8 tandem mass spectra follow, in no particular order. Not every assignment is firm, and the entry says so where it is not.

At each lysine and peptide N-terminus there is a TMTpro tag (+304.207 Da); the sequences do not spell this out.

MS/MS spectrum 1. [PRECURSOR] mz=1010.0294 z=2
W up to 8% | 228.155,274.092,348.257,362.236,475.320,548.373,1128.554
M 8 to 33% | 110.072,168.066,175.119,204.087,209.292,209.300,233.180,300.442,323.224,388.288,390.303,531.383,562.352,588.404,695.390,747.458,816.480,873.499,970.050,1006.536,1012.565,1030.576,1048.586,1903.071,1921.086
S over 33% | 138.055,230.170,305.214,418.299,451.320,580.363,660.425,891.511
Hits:
* LLESS[Phospho]VDPVDEK	0.98
Share of listed intensity explained: 57%
Observed mass: 2018.044 Da
Order taken from the database: S5-V6, P8-V9
Annotation:
891.511,y(5)
418.299,b(1)
451.320,y(1)
305.214,intact tag
580.363,y(2)
660.425,b(3)
695.390,y(3)
531.383,b(2)
816.480,b(5)-H3PO4
390.303,a(1)
1030.576,b(7)-H3PO4
1006.536,y(6)
562.352,y(2)-H2O
747.458,b(4)
873.499,y(5)-H2O
1128.554,b(7)

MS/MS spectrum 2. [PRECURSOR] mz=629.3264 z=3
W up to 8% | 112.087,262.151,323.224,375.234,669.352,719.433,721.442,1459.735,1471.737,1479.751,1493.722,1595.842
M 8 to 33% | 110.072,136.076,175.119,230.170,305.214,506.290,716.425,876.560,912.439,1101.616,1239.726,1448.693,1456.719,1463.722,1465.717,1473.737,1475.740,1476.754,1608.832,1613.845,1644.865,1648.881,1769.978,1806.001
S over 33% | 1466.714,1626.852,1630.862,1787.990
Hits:
* SNYQDKS[Phospho]LSR	0.98
Share of listed intensity explained: 18%
Observed mass: 1884.957 Da
Order taken from the database: S1-N2, Q4-D5, K6-S7
Annotation:
175.119,y(1)
876.560,y(5)-H3PO4
912.439,b(5)
136.076,immonium Y
305.214,intact tag
506.290,b(2)
262.151,y(2)
1493.722,b(7)-H2O
669.352,b(3)
375.234,y(3)
112.087,immonium R-NH3

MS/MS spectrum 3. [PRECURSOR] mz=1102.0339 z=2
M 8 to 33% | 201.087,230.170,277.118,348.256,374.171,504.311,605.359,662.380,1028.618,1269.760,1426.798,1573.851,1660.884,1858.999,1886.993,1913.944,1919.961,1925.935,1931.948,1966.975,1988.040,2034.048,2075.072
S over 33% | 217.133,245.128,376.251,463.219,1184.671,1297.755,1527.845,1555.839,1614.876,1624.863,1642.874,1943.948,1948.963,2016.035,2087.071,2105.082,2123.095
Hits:
* AQTGPLRSSLEES[Phospho]PFEA	0.50
* AQTGPLRSS[Phospho]LEESPFEA	0.30
* AQTGPLRS[Phospho]SLEESPFEA	0.20
Same sequence; the site is what is uncertain.
Observed mass: 2202.053 Da
Annotation for the leading candidate:
1184.671,b(9)-H2O
1642.874,b(13)-H3PO4
1555.839,b(12)-H2O
376.251,b(1)
217.133,int(PF-CO)
2016.035,b(16)-H3PO4
463.219,y(4)
245.128,int(PF)
1297.755,b(10)-H2O
1426.798,b(11)-H2O
504.311,b(2)
374.171,int(PFE)
348.256,a(1)
1966.975,b(15)-H2O
1886.993,b(15)-H3PO4
662.380,b(4)
1573.851,b(12)
1028.618,b(7)
605.359,b(3)
277.118,int(FE)
201.087,y(2)-H2O

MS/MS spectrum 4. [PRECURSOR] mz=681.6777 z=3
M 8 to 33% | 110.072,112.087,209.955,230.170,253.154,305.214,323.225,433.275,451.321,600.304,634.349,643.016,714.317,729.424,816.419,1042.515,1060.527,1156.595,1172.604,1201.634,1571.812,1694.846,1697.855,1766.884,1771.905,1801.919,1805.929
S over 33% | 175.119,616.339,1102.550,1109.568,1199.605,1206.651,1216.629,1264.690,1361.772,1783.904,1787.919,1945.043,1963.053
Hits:
* S[Phospho]GGQLPSLQEETTRR	0.90
Share of listed intensity explained: 28%
Observed mass: 2042.011 Da
Order taken from the database: G2-Q4, P6-R14
Annotation:
175.119,y(1)
1216.629,y(10)
1199.605,y(10)-NH3
616.339,b(4)-H3PO4
1102.550,y(9)-NH3
729.424,b(5)-H3PO4
714.317,b(4)
305.214,intact tag
1571.812,y(14)
600.304,y(10)-NH3²⁺
112.087,immonium R-NH3

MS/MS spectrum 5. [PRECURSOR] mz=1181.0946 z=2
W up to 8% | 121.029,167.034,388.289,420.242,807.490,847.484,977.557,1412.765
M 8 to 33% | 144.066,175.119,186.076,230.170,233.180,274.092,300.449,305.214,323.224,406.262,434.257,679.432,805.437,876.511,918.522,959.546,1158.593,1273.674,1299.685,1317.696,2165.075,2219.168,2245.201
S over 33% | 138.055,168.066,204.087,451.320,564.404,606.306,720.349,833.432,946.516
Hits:
* EGDNILPDQTS[Phospho]QDLK	0.90
* EGDNILPDQT[Phospho]SQDLK	0.05
Same sequence; the site is what is uncertain.
Share of listed intensity explained: 53%
Observed mass: 2360.175 Da
Order taken from the database: G2-D3, P7-D8, Q9-S11
Annotation for the leading candidate:
833.432,b(5)
946.516,b(6)
451.320,y(1)
720.349,b(4)
564.404,y(2)
606.306,b(3)
805.437,a(5)
434.257,b(1)
305.214,intact tag
1317.696,y(9)-H3PO4
1158.593,b(8)
679.432,y(3)
918.522,a(6)
406.262,a(1)
876.511,y(5)-H3PO4
807.490,y(4)
977.557,y(6)-H3PO4

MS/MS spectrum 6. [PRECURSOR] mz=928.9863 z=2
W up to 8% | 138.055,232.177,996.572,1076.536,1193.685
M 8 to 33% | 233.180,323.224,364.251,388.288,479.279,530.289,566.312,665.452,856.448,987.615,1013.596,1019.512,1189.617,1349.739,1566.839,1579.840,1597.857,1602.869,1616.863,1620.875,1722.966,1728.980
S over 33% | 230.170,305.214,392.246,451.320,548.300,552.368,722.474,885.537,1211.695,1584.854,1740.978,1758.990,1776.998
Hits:
* SSS[Phospho]PTQYGLTK	0.95
Share of listed intensity explained: 49%
Observed mass: 1855.958 Da
Order taken from the database: P4-T5
Annotation:
548.300,b(3)-H3PO4
451.320,y(1)
392.246,b(1)
722.474,y(4)
552.368,y(2)
885.537,y(5)
1211.695,y(8)
305.214,intact tag
665.452,y(3)
479.279,b(2)
1013.596,y(6)
364.251,a(1)
1193.685,y(8)-H2O
996.572,y(6)-NH3

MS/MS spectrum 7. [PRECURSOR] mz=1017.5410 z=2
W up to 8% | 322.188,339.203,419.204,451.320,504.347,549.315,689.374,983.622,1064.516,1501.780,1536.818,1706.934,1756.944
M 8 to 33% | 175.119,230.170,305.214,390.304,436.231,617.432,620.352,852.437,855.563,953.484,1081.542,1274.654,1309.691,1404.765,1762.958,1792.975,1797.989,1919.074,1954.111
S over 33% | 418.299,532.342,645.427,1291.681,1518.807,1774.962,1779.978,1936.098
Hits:
* INLPIQTYS[Phospho]ALNFR	0.98
Share of listed intensity explained: 58%
Observed mass: 2033.067 Da
Order taken from the database: P4-I5, T7-S9
Annotation:
1291.681,y(11)-H3PO4
532.342,b(2)
645.427,b(3)
418.299,b(1)
1518.807,y(13)-H3PO4
390.304,a(1)
617.432,a(3)
305.214,intact tag
620.352,y(5)
175.119,y(1)
1404.765,y(12)-H3PO4
953.484,y(8)-H3PO4
1081.542,y(9)-H3PO4
852.437,y(7)-H3PO4
855.563,b(5)
436.231,y(3)
322.188,y(2)
689.374,y(6)-H3PO4
983.622,b(6)
419.204,y(3)-NH3
339.203,int(PIQ)
504.347,a(2)
549.315,y(4)

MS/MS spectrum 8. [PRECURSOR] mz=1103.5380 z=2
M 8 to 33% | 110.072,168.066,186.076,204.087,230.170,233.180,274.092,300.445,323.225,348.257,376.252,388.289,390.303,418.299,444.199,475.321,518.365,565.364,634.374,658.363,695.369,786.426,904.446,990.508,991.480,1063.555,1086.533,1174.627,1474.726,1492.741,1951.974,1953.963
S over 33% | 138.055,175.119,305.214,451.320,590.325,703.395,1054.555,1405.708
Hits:
* LTDS[Phospho]PGLFSAQDTSLNR	0.90
Share of listed intensity explained: 38%
Observed mass: 2205.061 Da
Order taken from the database: T2-D3, P5-F8, A10-D12, T13-N16
Annotation:
1405.708,y(13)
590.325,y(5)
1054.555,prec-H3PO4²⁺
305.214,intact tag
703.395,b(4)-H3PO4
175.119,y(1)
418.299,b(1)
634.374,b(3)
1474.726,y(14)-H3PO4
390.303,a(1)
991.480,y(9)
904.446,y(8)

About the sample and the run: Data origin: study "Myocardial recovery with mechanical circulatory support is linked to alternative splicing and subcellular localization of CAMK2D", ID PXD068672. organism=Homo sapiens. SP3 digestion with Lys-C/trypsin, serial TiO2 then Fe-NTA phosphopeptide enrichment, TMTpro labelling, high-pH reversed-phase fractionation into 12 fractions, nanoLC C18 on Q Exactive HF-X, MS2 by HCD. enzyme=trypsin. The measurements were made on Q Exactive HF-X. Processing: isotope clusters collapsed and converted to charge 1; other peaks left as measured.